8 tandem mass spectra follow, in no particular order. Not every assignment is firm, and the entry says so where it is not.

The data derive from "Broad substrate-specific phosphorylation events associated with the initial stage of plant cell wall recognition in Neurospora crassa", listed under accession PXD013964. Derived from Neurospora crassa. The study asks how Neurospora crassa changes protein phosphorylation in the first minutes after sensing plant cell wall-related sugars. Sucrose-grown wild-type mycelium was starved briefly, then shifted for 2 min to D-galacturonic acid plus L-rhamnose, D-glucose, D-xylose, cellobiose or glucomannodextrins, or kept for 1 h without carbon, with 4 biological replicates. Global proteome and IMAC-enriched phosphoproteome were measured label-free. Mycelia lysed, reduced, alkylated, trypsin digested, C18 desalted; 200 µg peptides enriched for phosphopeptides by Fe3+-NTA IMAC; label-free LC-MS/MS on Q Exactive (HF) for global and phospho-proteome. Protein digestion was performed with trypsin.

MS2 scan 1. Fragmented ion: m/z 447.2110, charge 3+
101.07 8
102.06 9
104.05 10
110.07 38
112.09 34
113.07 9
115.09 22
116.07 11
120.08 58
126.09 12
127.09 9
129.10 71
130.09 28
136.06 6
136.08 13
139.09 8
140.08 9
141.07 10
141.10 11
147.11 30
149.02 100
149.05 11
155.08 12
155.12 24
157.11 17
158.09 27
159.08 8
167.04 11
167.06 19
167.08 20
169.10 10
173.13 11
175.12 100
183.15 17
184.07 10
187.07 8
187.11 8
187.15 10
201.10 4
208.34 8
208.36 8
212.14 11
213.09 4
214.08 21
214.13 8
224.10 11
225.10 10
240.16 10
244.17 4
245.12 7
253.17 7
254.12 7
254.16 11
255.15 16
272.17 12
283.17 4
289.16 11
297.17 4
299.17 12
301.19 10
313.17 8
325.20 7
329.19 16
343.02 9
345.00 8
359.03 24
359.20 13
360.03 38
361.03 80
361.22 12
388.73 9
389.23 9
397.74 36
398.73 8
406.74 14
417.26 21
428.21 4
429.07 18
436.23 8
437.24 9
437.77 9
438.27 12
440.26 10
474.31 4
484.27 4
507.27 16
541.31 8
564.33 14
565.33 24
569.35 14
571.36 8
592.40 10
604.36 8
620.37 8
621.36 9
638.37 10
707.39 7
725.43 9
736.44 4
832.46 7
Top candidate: RGT(+79.97)MENPISVR (confidence 0.90)
Ion assignments: y1 = 175.12; immonium R-NH3 = 112.09; y1-NH3 = 158.09; y1-H2O = 157.11; y3 = 361.22; immonium M = 104.05; immonium E = 102.06; y5 = 571.36; b2 = 214.13; y4 = 474.31; b4-H3PO4 = 428.21; b3-H3PO4 = 297.17

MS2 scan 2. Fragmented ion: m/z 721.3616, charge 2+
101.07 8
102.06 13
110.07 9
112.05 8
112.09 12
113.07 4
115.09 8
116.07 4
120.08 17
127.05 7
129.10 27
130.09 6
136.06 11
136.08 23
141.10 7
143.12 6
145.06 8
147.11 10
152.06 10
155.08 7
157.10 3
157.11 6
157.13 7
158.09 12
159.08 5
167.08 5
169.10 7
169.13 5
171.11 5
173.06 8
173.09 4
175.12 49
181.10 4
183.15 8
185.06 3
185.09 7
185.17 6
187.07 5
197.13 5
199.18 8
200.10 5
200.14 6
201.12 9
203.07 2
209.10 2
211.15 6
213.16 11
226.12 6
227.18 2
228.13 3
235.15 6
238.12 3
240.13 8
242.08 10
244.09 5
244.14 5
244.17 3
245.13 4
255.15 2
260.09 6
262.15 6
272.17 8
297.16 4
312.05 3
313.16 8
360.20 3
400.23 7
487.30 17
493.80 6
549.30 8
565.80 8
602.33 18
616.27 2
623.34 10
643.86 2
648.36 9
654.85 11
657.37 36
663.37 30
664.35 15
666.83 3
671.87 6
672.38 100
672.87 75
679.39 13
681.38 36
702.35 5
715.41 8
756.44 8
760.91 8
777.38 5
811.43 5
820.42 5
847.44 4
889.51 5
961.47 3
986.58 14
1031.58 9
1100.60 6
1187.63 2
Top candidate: RSS(+79.97)ASSVQILASR (confidence 0.75) or RSSAS(+79.97)SVQILASR (confidence 0.05)
Ion assignments under the best match: parent-H3PO4(2+) = 672.38; y1 = 175.12; y1-NH3 = 158.09; immonium R-NH3 = 112.09; y10 = 1031.58; immonium Q = 101.07; b3-H3PO4 = 313.16; y2 = 262.15; y11-H3PO4 = 1100.60; y1-H2O = 157.11; b2 = 244.14; y2-NH3 = 245.13; y12-H3PO4 = 1187.63

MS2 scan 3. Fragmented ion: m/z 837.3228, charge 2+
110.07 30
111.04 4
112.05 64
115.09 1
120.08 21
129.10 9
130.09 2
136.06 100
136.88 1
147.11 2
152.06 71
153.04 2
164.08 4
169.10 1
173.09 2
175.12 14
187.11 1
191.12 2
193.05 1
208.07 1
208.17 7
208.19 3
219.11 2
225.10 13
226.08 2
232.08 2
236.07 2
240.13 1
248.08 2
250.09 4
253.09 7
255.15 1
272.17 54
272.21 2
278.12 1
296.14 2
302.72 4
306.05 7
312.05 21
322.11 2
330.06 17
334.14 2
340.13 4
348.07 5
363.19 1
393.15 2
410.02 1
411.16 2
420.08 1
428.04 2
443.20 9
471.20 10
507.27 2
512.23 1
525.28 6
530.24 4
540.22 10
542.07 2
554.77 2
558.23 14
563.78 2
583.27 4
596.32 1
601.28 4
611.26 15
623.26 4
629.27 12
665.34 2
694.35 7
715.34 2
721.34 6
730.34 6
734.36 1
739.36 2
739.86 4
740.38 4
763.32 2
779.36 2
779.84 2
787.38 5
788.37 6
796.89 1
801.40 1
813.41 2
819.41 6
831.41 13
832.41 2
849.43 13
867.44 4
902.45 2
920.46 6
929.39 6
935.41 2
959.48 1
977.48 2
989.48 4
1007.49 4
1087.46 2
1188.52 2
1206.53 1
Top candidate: AFDHSAPSS(+79.97)APSS(+79.97)PR (confidence 0.65) or AFDHSAPS(+79.97)SAPSS(+79.97)PR (confidence 0.15) or AFDHS(+79.97)APSSAPSS(+79.97)PR (confidence 0.10)
Ion assignments under the best match: y2 = 272.17; immonium H = 110.07; immonium F = 120.08; b6-H2O = 611.26; b5 = 558.23; y1 = 175.12; b6 = 629.27; b5-H2O = 540.22; b4 = 471.20; a4 = 443.20; y5-H3PO4 = 525.28; a6 = 601.28; y5 = 623.26; int. DHS = 340.13; int. DHS-H2O = 322.11; int. DHSA = 411.16; int. HSA = 296.14; b3 = 334.14; a2 = 191.12; b2 = 219.11; y2-NH3 = 255.15; y6-H3PO4 = 596.32; int. HSA-H2O = 278.12

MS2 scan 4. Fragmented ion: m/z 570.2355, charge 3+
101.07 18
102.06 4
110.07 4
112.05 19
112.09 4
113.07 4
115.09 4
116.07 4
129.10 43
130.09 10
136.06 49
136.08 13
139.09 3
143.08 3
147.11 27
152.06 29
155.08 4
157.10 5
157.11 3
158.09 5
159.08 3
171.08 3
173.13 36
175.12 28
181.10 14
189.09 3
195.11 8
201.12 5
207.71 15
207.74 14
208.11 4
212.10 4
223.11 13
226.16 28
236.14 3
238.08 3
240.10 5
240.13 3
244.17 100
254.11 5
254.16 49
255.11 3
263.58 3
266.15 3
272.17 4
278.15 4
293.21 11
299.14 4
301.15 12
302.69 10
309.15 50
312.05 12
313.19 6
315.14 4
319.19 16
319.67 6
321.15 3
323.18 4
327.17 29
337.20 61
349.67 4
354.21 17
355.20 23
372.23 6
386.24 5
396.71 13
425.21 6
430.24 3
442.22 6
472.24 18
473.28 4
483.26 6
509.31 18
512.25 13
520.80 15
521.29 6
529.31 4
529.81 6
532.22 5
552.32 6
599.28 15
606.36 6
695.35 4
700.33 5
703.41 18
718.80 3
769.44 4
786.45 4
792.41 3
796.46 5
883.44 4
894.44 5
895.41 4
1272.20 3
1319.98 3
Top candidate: SLS(+79.97)ANNNNNTSSSYR (confidence 0.85)
Ion assignments: a2 = 173.13; y1 = 175.12; y5 = 599.28; y4 = 512.25; immonium Y = 136.08; y3 = 425.21; y6 = 700.33; b2 = 201.12; y1-NH3 = 158.09; immonium R-NH3 = 112.09; y2-NH3 = 321.15; y1-H2O = 157.11

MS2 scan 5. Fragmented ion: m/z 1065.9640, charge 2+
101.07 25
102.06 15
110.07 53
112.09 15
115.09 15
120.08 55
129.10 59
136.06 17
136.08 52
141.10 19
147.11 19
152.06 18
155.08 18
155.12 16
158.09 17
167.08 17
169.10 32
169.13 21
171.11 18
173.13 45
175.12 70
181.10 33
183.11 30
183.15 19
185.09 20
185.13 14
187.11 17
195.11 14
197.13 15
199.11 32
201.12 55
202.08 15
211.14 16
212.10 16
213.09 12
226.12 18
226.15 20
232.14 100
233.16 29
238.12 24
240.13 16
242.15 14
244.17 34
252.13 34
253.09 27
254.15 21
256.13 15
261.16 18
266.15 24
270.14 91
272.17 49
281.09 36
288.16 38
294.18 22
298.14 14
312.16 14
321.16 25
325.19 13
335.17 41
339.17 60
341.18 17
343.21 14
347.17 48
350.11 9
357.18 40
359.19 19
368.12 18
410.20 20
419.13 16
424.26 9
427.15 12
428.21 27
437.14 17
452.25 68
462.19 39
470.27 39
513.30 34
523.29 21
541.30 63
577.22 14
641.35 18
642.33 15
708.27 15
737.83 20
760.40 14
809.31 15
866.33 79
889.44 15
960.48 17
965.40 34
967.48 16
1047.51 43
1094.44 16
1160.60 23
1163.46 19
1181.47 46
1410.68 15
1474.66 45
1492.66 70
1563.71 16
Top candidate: SIS(+79.97)SLAPTISEVGTMDDDGR (confidence 0.55) or S(+79.97)ISSLAPTISEVGTMDDDGR (confidence 0.35) or SISS(+79.97)LAPTISEVGTMDDDGR (confidence 0.10)
Ion assignments under the best match: y2 = 232.14; b3-H3PO4 = 270.14; y8 = 866.33; y14 = 1492.66; y1 = 175.12; b6-H3PO4 = 541.30; b2 = 201.12; y3 = 347.17; y11 = 1181.47; a2 = 173.13; y14-H2O = 1474.66; b4-H3PO4 = 357.18; b5-H3PO4 = 470.27; y4 = 462.19; y9 = 965.40; b2-H2O = 183.11; y14-H2O(2+) = 737.83; y11-H2O = 1163.46; b3 = 368.12; b4-H2O = 437.14; y1-NH3 = 158.09; y10 = 1094.44; y15 = 1563.71; y7 = 809.31; immonium R-NH3 = 112.09; y6 = 708.27; immonium E = 102.06; y5 = 577.22; b3-H2O = 350.11

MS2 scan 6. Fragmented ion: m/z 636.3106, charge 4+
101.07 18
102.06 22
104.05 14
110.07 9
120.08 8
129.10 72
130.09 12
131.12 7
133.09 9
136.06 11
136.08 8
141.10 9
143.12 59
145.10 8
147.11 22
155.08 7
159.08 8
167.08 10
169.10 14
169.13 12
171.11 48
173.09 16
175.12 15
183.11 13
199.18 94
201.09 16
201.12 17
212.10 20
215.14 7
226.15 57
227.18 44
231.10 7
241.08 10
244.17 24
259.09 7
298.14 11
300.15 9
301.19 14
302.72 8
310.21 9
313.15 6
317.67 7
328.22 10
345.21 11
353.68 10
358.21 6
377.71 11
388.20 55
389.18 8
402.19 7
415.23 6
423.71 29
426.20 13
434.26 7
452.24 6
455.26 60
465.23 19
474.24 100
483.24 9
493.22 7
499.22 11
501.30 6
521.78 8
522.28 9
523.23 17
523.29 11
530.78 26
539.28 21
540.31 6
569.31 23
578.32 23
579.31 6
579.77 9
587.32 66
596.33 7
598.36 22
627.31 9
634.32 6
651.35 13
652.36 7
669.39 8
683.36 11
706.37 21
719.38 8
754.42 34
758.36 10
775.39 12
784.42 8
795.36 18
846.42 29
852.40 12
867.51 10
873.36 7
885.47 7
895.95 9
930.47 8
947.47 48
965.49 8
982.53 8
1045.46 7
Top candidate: VAEEPKPAEQPNTADLPSRS(+79.97)PTK (confidence 0.65) or VAEEPKPAEQPNTADLPS(+79.97)RSPTK (confidence 0.20)
Ion assignments under the best match: y8-H2O(2+) = 474.24; y1-H2O = 129.10; a2 = 143.12; b2 = 171.11; y8-H2O = 947.47; y7-H3PO4 = 754.42; immonium E = 102.06; y1 = 147.11; immonium Q = 101.07; int. PKPAEQ = 651.35; int. PAEQ = 426.20; y7 = 852.40; y1-NH3 = 130.09; y13-H3PO4(2+) = 683.36; int. PNTAD = 499.22; int. PAE = 298.14; y3 = 345.21; y7-H3PO4(2+) = 377.71; y8-H3PO4 = 867.51; y8(2+) = 483.24; b3 = 300.15; y17-H3PO4(2+) = 895.95; y9-H3PO4 = 982.53; y8-H3PO4(2+) = 434.26; int. PNT = 313.15

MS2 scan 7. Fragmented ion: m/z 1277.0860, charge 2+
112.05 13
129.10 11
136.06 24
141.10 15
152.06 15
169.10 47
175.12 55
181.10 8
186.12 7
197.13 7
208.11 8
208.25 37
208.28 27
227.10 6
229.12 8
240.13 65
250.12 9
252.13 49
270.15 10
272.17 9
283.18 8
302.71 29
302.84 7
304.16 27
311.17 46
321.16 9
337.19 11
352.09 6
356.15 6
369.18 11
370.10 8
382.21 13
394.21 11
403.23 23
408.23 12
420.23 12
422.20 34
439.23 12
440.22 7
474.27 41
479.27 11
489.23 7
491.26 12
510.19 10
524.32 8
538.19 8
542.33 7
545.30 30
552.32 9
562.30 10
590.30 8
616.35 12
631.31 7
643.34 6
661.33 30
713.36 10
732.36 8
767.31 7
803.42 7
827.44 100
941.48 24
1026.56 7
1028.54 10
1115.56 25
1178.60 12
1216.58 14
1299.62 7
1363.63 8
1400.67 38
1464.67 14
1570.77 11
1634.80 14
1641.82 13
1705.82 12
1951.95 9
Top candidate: TST(+79.97)PAPAAAAGLTM(+15.99)TSSNPNAAAVER (confidence 0.60) or TS(+79.97)TPAPAAAAGLTM(+15.99)TSSNPNAAAVER (confidence 0.25) or T(+79.97)STPAPAAAAGLTM(+15.99)TSSNPNAAAVER (confidence 0.15)
Ion assignments under the best match: y8 = 827.44; int. APA = 240.13; y1 = 175.12; int. APAA = 311.17; y4 = 474.27; y5 = 545.30; y2 = 304.16; y11 = 1115.56; y9 = 941.48; y3 = 403.23; y16 = 1634.80; y12 = 1216.58; y14 = 1464.67; int. PAAAA = 382.21; y17-CH4SO = 1641.82; y6 = 616.35; int. PAAAAG = 439.23; int. PAPAA = 408.23; y17 = 1705.82; int. PAPA = 337.19; b4-H3PO4 = 369.18; y7-NH3 = 713.36; y10 = 1028.54; b5 = 538.19; b3 = 370.10; y13 = 1363.63; b5-H3PO4 = 440.22; b3-H2O = 352.09

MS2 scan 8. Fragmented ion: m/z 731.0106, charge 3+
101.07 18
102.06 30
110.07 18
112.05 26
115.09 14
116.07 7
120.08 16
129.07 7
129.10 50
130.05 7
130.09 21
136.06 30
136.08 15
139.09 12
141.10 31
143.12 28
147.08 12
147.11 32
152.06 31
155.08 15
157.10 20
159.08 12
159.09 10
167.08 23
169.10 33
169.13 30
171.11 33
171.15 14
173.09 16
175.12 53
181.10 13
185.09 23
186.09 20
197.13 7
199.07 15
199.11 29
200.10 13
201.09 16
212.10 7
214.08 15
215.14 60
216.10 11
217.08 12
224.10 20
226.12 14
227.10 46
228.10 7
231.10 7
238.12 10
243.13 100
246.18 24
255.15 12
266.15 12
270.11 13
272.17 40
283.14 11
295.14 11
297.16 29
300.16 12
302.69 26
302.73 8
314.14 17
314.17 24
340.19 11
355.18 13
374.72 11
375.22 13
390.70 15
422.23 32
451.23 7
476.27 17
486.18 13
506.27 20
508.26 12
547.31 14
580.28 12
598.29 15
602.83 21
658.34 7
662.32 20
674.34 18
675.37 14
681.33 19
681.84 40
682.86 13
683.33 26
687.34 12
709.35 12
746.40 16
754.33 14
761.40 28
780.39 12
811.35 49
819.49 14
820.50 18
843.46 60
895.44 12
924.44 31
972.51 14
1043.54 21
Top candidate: LEAPESSAS(+79.97)PVAEPAQATEVK (confidence 0.85) or LEAPESS(+79.97)ASPVAEPAQATEVK (confidence 0.10) or LEAPES(+79.97)SASPVAEPAQATEVK (confidence 0.05)
Ion assignments under the best match: b2 = 243.13; a2 = 215.14; y8 = 843.46; y1-H2O = 129.10; y1 = 147.11; y8(2+) = 422.23; immonium E = 102.06; int. PAQ = 297.16; y2 = 246.18; b3 = 314.17; y10 = 1043.54; y1-NH3 = 130.09; immonium Q = 101.07; int. PES = 314.14; y4 = 476.27; y7 = 746.40; int. PAQATE = 598.29; y6 = 675.37; y5 = 547.31; y9 = 972.51; y3 = 375.22; int. VAE = 300.16; y6-NH3 = 658.34